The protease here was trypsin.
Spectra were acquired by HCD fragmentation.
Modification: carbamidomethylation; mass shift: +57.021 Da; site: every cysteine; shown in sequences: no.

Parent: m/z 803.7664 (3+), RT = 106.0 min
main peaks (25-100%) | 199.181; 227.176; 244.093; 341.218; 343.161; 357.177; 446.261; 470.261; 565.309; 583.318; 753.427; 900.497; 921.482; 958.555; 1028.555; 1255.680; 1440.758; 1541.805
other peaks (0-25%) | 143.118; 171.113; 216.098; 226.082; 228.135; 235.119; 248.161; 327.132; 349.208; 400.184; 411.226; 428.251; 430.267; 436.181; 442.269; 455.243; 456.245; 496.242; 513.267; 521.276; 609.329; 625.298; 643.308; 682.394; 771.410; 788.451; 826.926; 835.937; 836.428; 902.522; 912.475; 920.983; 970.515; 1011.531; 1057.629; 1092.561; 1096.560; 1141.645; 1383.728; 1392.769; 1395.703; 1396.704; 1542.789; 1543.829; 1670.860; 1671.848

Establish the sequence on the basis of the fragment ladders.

The uncharged mass of the precursor at m/z 803.7664 (3+) is 2408.277 Da.

y ladder as read from the C-terminus, with water plus a proton (19.018) as the base:
y2 248.161: +229.143 = a gap (could be K + T, in either order)
y3 349.208: +101.047 = T
y4 446.261: +97.053 = P
y5 583.318: +137.057 = H
y6 682.394: +99.076 = V
y7 753.427: +71.033 = A
y8 900.497: +147.070 = F
y9 1028.555: +128.058 = Q
y10 1141.645: +113.090 = L/I
y11 1255.680: +114.035 = N
y 1383.728: +128.048 = a gap (could be Q, or A + G, in either order)
y 1440.758: +57.030 = G
y 1541.805: +101.047 = T
y 1670.860: +129.055 = E
Whole peptide (MH+) minus the last y ion: 738.42 = an unassigned stretch

b series, N-terminal end first, starting from the mass of a proton (1.007):
b2 227.176: +226.169 = maybe L/I + L/I
b3 341.218: +114.042 = N
b4 470.261: +129.043 = E

The complement of y 1670.860 lies 269.17 from b 470.261: a gap (could be L/I + R, in either order)

So far the sequence reads <226.169>NE<269.17>ETG<128.048>NLQFAVHPT<229.143>, with masses in place of the unread parts. Read L as L or I.

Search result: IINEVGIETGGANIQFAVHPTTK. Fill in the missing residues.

226.169: II, 226.168 by calculation
269.17: VGI, 269.174 by calculation
128.048: GA, 128.059 by calculation
229.143: TK, 229.143 by calculation
Peptide mass: 2408.270 Da (calculated).

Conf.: 99%
Peaks accounted for: {"y4": 446.261, "a2": 199.181, "NE internal": 244.093, "y8": 900.497, "y5": 583.318, "y9": 1028.555, "b2": 227.176, "y7": 753.427, "NEV internal": 343.161, "y14": 1440.758, "b4": 470.261, "b3": 341.218, "INE internal": 357.177, "y15": 1541.805, "y5-H2O": 565.309, "y11": 1255.680, "y18++ M+1": 921.482, "y9-NH3": 1011.531, "NEVG internal": 400.184, "INEV internal": 456.245, "y10": 1141.645, "y18++": 920.983, "y6": 682.394, "TGG internal": 216.098, "y16++": 835.937, "a4": 442.269, "y13": 1383.728, "GI-CO internal": 143.118, "y4-H2O": 428.251, "IN internal": 228.135, "GI internal": 171.113, "NE-H2O internal": 226.082, "y19++": 970.515, "y16": 1670.860, "FAVH internal": 455.243, "y15++": 771.410, "y3": 349.208, "y2": 248.161, "HP internal": 235.119, "y18-NH3++": 912.475, "b6-NH3": 609.329, "y16-H2O++": 826.926}